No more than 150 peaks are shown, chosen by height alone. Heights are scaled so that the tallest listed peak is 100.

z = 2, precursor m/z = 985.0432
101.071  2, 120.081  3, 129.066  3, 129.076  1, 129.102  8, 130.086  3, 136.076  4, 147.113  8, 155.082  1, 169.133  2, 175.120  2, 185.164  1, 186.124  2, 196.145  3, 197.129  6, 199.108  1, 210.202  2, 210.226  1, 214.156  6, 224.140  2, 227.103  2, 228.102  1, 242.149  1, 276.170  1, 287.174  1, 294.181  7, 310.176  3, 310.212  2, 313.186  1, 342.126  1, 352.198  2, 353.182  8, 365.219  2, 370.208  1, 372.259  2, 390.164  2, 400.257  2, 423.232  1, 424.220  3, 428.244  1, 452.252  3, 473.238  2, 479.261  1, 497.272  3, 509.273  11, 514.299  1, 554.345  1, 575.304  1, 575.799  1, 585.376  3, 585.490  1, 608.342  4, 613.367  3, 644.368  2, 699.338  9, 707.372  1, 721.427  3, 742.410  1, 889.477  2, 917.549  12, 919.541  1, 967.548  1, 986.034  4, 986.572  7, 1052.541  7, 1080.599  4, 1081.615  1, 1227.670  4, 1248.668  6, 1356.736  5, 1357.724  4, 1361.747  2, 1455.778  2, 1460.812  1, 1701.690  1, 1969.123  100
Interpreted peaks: 147.113 -> y(1) +K, 294.181 -> y(2) +F, 365.219 -> y(3) +A, 452.252 -> y(4) +S, 509.273 -> y(5) +G, 608.342 -> y(6) +V, 721.427 -> y(7) +L, 917.549 -> y(9) +PV, 1080.599 -> y(10) +Y, 1227.670 -> y(11) +F, 1356.736 -> y(12) +E, 1455.778 -> y(13) +V, 186.124 -> b(2) +KG, 287.174 -> b(3) +T, 400.257 -> b(4) +L, 514.299 -> b(5) +N, 613.367 -> b(6) +V, 742.410 -> b(7) +E, 889.477 -> b(8) +F, 1052.541 -> b(9) +Y, 575.304 -> b(10)^2 +P, 1248.668 -> b(11) +V, 1361.747 -> b(12) +L, 1460.812 -> b(13) +V, 129.102 -> y(1)-H2O, 130.086 -> y(1)-NH3, 276.170 -> y(2)-H2O, 497.272 -> b(5)-NH3, 372.259 -> a(4), 585.376 -> a(6), 310.212 -> internal-PVL, 120.081 -> immonium F, 136.076 -> immonium Y
Proposed sequence: KGTLNVEFYPVLVGSAFK, 99%
PTMs: none | Elemental formula: C94H145N21O25 | Calculated mass: 1968.0720 Da | Precursor error: -0.1 ppm | Intensity explained: 38% | Backbone bonds with an ion: 16 of 17 | From protein: Elongation factor G (fusA, P80868) | Position in protein: 246-263 | Organism: Bacillus subtilis | Order not fixed by the main ion series: K1-G2

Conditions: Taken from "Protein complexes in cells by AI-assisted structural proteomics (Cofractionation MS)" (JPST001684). The sample was sourced from Bacillus subtilis subsp. subtilis str. 168. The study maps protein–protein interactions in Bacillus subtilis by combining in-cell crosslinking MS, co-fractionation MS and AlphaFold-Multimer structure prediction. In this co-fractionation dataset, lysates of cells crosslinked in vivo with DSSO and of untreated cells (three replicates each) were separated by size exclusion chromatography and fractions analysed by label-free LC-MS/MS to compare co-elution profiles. The peptides come from proteins digested with trypsin. MS used: Q Exactive.